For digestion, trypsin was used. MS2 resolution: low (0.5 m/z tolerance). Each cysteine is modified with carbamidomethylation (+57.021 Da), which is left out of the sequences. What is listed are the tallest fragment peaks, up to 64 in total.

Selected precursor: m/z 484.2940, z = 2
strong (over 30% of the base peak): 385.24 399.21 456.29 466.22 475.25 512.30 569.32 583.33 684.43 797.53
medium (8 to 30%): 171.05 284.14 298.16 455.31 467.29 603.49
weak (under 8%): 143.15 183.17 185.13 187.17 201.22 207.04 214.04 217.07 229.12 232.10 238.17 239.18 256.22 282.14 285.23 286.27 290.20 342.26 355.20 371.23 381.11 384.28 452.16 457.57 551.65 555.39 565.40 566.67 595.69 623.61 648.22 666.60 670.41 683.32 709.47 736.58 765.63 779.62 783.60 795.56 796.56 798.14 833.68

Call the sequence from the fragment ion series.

With a charge of 2+, the precursor at m/z 484.2940 amounts to 966.573 Da as a neutral molecule.

For the y series, read from the C-terminus and start from water plus a proton (19.018):
y? 185.13: +166.11 = an open gap
y? 298.16: +113.03 = L/I
y? 385.24: +87.08 = S
y? 456.29: +71.05 = A
y? 569.32: +113.03 = L/I
y? 684.43: +115.11 = D
y? 797.53: +113.10 = L/I
Last y ion to MH+: 170.05 = a mass that would fit A + V, or G + L/I

We read the b series from the N-terminus, starting from a proton (1.007):
b2 171.05: +170.04 = a mass that would fit A + V, or G + L/I
b3 284.14: +113.09 = L/I
b4 399.21: +115.07 = D
b5 512.30: +113.09 = L/I
b6 583.33: +71.03 = A
b7 670.41: +87.08 = S
b8 783.60: +113.19 = L/I
From the last b ion up to MH+ less water: 165.97 = an open gap

These singly charged ions give only part of the sequence: {170.04}LDLASL{166.11}. L = Leu or Ile.

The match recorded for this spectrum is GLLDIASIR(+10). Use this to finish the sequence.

GL weighs 170.106, for the gap of 170.04.
R(+10) weighs 166.109, for the gap of 166.11.
Total: 966.574 Da calculated, 966.573 Da from the precursor.

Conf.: 99%
Peak assignments: 185.13 -> y1 +R(+10) | 298.16 -> y2 +I | 385.24 -> y3 +S | 456.29 -> y4 +A | 569.32 -> y5 +I | 684.43 -> y6 +D | 797.53 -> y7 +L | 171.05 -> b2 +GL | 284.14 -> b3 +L | 399.21 -> b4 +D | 512.30 -> b5 +I | 583.33 -> b6 +A | 670.41 -> b7 +S | 783.60 -> b8 +I | 381.11 -> b4-H2O | 565.40 -> b6-H2O | 143.15 -> a2 | 256.22 -> a3 | 371.23 -> a4 | 555.39 -> a6 | 475.25 -> precursor-H2O 2+